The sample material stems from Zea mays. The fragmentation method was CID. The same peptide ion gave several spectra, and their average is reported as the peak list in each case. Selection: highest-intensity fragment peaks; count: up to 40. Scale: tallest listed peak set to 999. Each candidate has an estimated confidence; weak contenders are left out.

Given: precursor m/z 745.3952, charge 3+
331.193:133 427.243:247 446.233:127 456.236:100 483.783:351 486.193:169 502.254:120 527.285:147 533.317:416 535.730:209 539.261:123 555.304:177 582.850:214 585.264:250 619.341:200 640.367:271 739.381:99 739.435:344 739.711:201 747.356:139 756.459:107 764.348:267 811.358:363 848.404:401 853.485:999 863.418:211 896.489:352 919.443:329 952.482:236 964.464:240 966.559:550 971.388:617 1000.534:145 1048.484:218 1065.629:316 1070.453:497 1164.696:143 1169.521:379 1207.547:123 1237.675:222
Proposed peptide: RLQELVNLVVVC[Carbamidomethyl]GDHGNPSK
Match confidence: 99%
Molecular formula: C95H160N30O30S
Explained intensity: 69%
Bond coverage: 11 of 19
Protein: Sucrose synthase 2 (SUS1, P49036)
Residues: 602-621
Stretches of unproven order: R1-E4, G13-H15, G16-N17, P18-K20
Fragment matches: y3 = 331.193, b7^2 = 427.243, int ELVN = 456.236, b8^2 = 483.783, y9^2 = 486.193, y5 = 502.254, b4 = 527.285, b9^2 = 533.317, y10^2 = 535.730, b10^2 = 582.850, y11^2 = 585.264, b5 = 640.367, prec-18^3 = 739.381, b6 = 739.435, prec-17^3 = 739.711, y8 = 811.358, b7 = 853.485, b17^2 = 952.482, b8 = 966.559, y9 = 971.388, b9 = 1065.629, y10 = 1070.453, b10 = 1164.696, y11 = 1169.521